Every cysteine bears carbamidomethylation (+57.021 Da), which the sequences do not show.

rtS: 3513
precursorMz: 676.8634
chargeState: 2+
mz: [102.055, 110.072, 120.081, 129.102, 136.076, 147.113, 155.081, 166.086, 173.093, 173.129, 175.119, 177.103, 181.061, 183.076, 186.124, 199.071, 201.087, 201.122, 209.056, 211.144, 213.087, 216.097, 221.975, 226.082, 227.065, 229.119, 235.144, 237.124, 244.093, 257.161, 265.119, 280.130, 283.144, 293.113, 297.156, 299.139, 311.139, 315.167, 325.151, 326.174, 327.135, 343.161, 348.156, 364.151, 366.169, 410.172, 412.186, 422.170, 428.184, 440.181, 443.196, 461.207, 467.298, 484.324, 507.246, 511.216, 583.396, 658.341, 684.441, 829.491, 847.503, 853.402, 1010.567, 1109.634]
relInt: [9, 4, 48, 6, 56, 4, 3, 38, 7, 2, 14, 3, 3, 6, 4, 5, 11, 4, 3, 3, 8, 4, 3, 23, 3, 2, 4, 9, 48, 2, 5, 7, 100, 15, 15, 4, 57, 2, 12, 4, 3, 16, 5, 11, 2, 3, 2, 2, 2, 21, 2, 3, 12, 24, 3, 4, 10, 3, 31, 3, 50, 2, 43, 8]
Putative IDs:
  ENVYYTVPLVR [99%]
Mods: none; Error: -1.0 ppm; Intensity explained: 49%; Bonds covered: 7 of 10; Protein's organism: Homo sapiens; Order not fixed by the main ion series: E1-N2, P8-V10
Fragment matches: y1 (175.12); y4 (484.32); y5 (583.40); y6 (684.44); y7 (847.50); y8 (1010.57); y9 (1109.63); b2 (244.09); b3 (343.16); y2-NH3 (257.16); y4-NH3 (467.30); y7-H2O (829.49); b2-H2O (226.08); b2-NH3 (227.07); b3-H2O (325.15); a1 (102.06); a2 (216.10); a3 (315.17); internal-TV-CO (173.13); internal-TV (201.12); internal-PL (211.14); internal-YT-CO (237.12); internal-YT (265.12); internal-YY-CO (299.14); internal-YY (327.14); internal-YYT-H2O (410.17); internal-YYT (428.18); Y immonium (136.08)

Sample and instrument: This one is from Homo sapiens. Recorded for this sample: material: liver tissue; method: LC-MS/MS, Q Exactive HF. Ions fragmented via HCD.